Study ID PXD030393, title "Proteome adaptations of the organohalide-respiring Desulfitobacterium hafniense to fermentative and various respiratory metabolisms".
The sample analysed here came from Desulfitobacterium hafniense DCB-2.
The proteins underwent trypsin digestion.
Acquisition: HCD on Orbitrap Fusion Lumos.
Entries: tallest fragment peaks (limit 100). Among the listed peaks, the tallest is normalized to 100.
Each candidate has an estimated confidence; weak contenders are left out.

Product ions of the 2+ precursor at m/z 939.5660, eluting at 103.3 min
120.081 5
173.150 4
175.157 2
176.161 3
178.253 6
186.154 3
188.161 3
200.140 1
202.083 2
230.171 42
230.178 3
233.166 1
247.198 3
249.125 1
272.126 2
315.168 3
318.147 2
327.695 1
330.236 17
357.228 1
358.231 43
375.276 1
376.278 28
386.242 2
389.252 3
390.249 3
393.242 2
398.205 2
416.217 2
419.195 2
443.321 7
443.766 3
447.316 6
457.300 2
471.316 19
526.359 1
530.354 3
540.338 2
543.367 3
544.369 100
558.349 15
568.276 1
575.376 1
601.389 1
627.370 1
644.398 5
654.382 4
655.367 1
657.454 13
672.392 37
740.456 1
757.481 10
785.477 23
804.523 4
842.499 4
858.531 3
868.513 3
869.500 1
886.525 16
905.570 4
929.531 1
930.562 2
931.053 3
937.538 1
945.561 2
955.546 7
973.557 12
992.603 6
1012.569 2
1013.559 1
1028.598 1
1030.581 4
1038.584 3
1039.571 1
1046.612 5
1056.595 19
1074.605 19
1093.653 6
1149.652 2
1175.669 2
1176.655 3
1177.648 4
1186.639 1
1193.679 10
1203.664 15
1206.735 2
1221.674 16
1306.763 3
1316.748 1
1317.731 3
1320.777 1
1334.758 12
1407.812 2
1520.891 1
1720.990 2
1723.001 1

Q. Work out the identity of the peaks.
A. y1 +K[TMT6plex] at 376.278; y2 +A at 447.316; y3 +P at 544.369; y4 +I at 657.454; y5 +F at 804.523; y6 +T at 905.570; y7 +S at 992.603; y8 +T at 1093.653; y9 +L at 1206.735; y10 +N at 1320.777; y11 +S at 1407.812; y12 +L at 1520.891; b1 +[TMT6plex]-Q at 358.231; b2 +L at 471.316; b3 +S at 558.349; b4 +N at 672.392; b5 +L at 785.477; b6 +T at 886.525; b7 +S at 973.557; b8 +T at 1074.605; b9 +F at 1221.674; b10 +I at 1334.758; y3-H2O at 526.359; b3-H2O at 540.338; b4-H2O at 654.382; b4-NH3 at 655.367; b6-H2O at 868.513; b6-NH3 at 869.500; b7-H2O at 955.546; b8-H2O at 1056.595; b9-H2O at 1203.664; b10-H2O at 1316.748; b10-NH3 at 1317.731; a1 at 330.236; a2 at 443.321; a3 at 530.354; a4 at 644.398; a5 at 757.481; a6 at 858.531; a7 at 945.561; a8 at 1046.612; a9 at 1193.679; a10 at 1306.763; prec-H2O++ at 930.562; prec-NH3++ at 931.053; internal-SN at 202.083; internal-TF at 249.125; internal-LSN at 315.168; internal-SNLT at 416.217; imm F at 120.081; whole tag at 230.171

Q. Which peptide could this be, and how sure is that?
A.
* [TMT6plex]-QLSNLTSTFIPAK[TMT6plex] 99%